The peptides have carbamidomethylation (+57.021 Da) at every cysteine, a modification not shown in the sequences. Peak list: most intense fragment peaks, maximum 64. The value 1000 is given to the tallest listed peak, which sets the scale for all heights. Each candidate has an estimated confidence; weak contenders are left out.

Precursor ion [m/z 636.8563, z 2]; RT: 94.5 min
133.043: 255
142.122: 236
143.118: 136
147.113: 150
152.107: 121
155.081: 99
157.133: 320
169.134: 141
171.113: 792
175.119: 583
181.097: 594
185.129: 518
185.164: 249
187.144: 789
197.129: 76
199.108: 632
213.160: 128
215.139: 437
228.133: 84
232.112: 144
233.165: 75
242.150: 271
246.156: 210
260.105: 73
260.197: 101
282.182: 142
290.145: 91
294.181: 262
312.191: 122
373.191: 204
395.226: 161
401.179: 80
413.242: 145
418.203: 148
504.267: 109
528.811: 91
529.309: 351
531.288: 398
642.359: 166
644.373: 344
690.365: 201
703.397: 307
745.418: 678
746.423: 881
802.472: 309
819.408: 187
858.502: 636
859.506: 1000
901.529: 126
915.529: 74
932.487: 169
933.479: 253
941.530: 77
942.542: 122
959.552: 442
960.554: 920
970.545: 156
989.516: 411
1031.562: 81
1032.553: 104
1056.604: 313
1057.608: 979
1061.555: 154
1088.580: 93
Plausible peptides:
#1 LAVGLESVEDLK (0.90)
Share of listed intensity explained: 12% | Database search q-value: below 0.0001 | Organism: Cupriavidus metallidurans | Measured neutral mass: 1271.698 Da
Peak identities: y1 +K = 147.113; y2 +L = 260.197; y4 +ED = 504.267; y6 +SV = 690.365; y7 +E = 819.408; y8 +L = 932.487; y9 +G = 989.516; y10 +V = 1088.580; b2 +LA = 185.129; a2 = 157.133
Looks chimeric with: LTPTLTLLQDR/2 at m/z 635.87, with y1 = 175.119; b2 = 215.139; y2 = 290.145; b3 = 312.191; b4 = 413.242; y3 = 418.203; y4 = 531.288; y5 = 644.373; y6 = 745.418; y7 = 858.502; y8 = 959.552; y9 = 1056.604

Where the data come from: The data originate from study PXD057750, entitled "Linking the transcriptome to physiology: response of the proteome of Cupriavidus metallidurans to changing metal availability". Organism of origin: Cupriavidus metallidurans CH34. Conditions of this sample: medium: Tris-buffered mineral salt medium with sodium gluconate. The digestion used trypsin. The spectra come from Orbitrap Exploris 480, and fragmentation was by HCD.